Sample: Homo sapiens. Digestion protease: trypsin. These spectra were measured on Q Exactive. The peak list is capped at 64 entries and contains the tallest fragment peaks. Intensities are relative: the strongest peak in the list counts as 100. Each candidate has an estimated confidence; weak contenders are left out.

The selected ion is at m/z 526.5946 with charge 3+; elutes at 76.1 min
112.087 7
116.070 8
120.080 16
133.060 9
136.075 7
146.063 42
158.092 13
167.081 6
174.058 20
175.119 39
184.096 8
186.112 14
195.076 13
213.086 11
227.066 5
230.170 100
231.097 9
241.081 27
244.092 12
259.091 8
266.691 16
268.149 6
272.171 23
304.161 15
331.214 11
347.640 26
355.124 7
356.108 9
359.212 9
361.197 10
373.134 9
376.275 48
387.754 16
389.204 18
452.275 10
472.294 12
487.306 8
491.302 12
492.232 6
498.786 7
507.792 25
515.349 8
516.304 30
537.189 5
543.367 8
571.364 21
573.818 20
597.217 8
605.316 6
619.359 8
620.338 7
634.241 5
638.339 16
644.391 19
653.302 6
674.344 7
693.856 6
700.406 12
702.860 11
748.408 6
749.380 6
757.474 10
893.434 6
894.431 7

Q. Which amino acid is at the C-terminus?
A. That is lysine (K).

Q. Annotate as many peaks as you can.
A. 230.170 cleaved tag, 376.275 y1, 146.063 a1, 516.304 y6²⁺, 507.792 y6-NH3²⁺, 174.058 b1, 573.818 y7²⁺, 644.391 y3-NH3, 387.754 y4²⁺, 638.339 y8²⁺, 266.691 y2²⁺, 702.860 y9²⁺, 331.214 y3²⁺, 757.474 y4-NH3, 452.275 y5²⁺, 373.134 int EDQ, 515.349 y2-NH3, 112.087 imm R-NH3, 355.124 int EDQ-H2O, 693.856 y9-H2O²⁺

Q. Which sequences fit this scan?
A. [Acetyl]-MEEDQELERK[TMT6plex]
Posterior probability: 0.99

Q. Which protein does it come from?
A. DNA-directed RNA polymerases I and III subunit RPAC2 (POLR1D, P0DPB6), residues 1 to 10.

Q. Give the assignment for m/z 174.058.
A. m/z 174.058, ion b1, the first residue (M), charge 1+.